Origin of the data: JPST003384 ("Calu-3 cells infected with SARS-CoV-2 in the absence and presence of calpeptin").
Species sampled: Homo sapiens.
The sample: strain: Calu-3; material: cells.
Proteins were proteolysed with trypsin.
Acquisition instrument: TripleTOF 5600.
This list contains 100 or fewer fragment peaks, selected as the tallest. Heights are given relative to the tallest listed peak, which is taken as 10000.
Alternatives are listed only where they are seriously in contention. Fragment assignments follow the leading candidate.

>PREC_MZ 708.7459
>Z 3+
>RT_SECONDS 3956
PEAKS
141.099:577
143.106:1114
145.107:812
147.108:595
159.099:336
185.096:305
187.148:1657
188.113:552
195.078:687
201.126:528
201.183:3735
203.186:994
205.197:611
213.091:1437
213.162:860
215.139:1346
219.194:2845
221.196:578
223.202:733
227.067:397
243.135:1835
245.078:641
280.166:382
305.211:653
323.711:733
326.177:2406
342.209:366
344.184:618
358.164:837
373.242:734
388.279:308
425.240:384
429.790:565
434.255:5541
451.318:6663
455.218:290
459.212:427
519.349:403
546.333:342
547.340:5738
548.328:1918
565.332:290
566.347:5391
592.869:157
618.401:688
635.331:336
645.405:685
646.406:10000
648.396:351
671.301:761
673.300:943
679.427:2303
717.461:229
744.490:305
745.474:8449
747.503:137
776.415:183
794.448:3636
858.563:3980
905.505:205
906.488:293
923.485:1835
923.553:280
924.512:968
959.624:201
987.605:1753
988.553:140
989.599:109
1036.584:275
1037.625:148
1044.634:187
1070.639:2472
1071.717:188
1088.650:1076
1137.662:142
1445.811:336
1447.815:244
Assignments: 215.14 [int. TL], 227.07 [int. ED-H2O], 243.14 [int. LE], 245.08 [int. ED], 305.21 [intact tag], 344.18 [int. LET], 358.16 [int. LED], 434.26 [b_1], 451.32 [y_1], 459.21 [int. TLED], 519.35 [a_2], 547.34 [b_2], 548.33 [y_2-H2O], 566.35 [y_2], 646.41 [b_3], 679.43 [y_3], 745.47 [b_4], 794.45 [y_4], 858.56 [b_5], 906.49 [y_5-NH3], 923.49 [y_5], 987.61 [b_6], 1036.58 [y_6], 1070.64 [b_7-H2O], 1088.65 [b_7], 1445.81 [b_10]
First choice: (itraq8)-EIVVLETLEDIDK(itraq8) (prob. 0.99)
Modifications: an iTRAQ 8-plex tag on the N-terminus and an iTRAQ 8-plex tag on K13 | Calculated monoisotopic mass: 2123.2187 Da | Precursor error: -1.3 ppm | Cleavages seen: 12 of 12 | Neutral mass: 2123.216 Da | Order not shown by the fragments: none